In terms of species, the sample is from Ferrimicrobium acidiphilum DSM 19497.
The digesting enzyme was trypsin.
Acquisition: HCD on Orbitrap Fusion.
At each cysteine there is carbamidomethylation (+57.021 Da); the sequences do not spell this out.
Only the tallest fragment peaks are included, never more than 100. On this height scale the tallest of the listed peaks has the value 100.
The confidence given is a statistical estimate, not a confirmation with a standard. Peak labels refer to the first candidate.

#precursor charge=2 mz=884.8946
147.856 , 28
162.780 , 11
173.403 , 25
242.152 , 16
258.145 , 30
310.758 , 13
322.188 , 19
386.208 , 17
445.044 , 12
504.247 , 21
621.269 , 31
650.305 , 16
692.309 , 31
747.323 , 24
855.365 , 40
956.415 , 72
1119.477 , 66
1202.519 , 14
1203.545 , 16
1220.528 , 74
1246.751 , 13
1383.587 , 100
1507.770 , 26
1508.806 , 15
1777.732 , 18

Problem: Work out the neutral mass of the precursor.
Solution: Multiplying (m/z − 1.00728) by 2 gives a neutral mass of 1767.775 Da.

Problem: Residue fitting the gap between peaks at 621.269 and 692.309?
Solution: Spacing 71.040 -> alanine (A), residue mass 71.037.

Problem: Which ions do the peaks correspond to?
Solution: 621.27 y5, 692.31 y6, 855.37 y7, 956.42 y8, 1119.48 y9, 1220.53 y10, 1383.59 y11, 258.15 b3, 386.21 b4, 1202.52 y10-H2O, 747.32 y12-H2O^2, 242.15 internal LQ

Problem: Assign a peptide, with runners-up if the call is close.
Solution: SGLQYTYTYATNYSH, 0.99